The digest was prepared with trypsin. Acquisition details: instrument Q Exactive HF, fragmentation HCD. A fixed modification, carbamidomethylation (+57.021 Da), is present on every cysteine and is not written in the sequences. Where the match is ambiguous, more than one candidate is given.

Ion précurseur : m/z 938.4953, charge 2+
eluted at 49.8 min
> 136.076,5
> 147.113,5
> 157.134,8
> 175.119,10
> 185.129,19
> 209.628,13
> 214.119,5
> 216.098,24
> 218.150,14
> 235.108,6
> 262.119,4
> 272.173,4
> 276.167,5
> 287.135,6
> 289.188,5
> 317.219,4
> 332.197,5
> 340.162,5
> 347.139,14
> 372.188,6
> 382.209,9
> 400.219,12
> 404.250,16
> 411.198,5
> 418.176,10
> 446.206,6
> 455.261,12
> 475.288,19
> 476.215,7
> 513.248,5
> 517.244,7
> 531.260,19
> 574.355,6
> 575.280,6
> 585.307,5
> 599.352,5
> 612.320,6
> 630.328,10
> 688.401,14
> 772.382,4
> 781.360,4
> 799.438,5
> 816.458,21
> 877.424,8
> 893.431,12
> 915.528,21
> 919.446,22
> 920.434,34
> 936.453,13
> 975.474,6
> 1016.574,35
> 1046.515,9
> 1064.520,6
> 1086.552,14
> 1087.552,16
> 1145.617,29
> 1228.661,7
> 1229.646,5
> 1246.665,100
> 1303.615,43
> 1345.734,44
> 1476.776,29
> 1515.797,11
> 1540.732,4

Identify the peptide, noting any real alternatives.
  LASQMVTETVQNVASVAK, 0.99

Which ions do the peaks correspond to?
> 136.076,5 [?]
> 147.113,5 [y1+]
> 157.134,8 [a2+]
> 175.119,10 [?]
> 185.129,19 [b2+]
> 209.628,13 [?]
> 214.119,5 [int NV]
> 216.098,24 [int SQ]
> 218.150,14 [y2+]
> 235.108,6 [?]
> 262.119,4 [?]
> 272.173,4 [?]
> 276.167,5 [?]
> 287.135,6 [int ASQ]
> 289.188,5 [?]
> 317.219,4 [y3+]
> 332.197,5 [?]
> 340.162,5 [?]
> 347.139,14 [int SQM]
> 372.188,6 [int NVAS]
> 382.209,9 [b4-H2O+]
> 400.219,12 [b4+]
> 404.250,16 [y4+]
> 411.198,5 [?]
> 418.176,10 [int ASQM]
> 446.206,6 [int SQMV]
> 455.261,12 [?]
> 475.288,19 [y5+]
> 476.215,7 [?]
> 513.248,5 [b5-H2O+]
> 517.244,7 [?]
> 531.260,19 [b5+]
> 574.355,6 [y6+]
> 575.280,6 [?]
> 585.307,5 [?]
> 599.352,5 [?]
> 612.320,6 [b6-H2O+]
> 630.328,10 [b6+]
> 688.401,14 [y7+]
> 772.382,4 [?]
> 781.360,4 [?]
> 799.438,5 [y8-NH3+]
> 816.458,21 [y8+]
> 877.424,8 [?]
> 893.431,12 [?]
> 915.528,21 [y9+]
> 919.446,22 [?]
> 920.434,34 [?]
> 936.453,13 [?]
> 975.474,6 [?]
> 1016.574,35 [y10+]
> 1046.515,9 [?]
> 1064.520,6 [?]
> 1086.552,14 [?]
> 1087.552,16 [?]
> 1145.617,29 [y11+]
> 1228.661,7 [y12-H2O+]
> 1229.646,5 [y12-NH3+]
> 1246.665,100 [y12+]
> 1303.615,43 [?]
> 1345.734,44 [y13+]
> 1476.776,29 [y14+]
> 1515.797,11 [?]
> 1540.732,4 [?]

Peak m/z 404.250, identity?
Identity of m/z 404.250: y4+ - the last 4 residues (SVAK), charge 1+.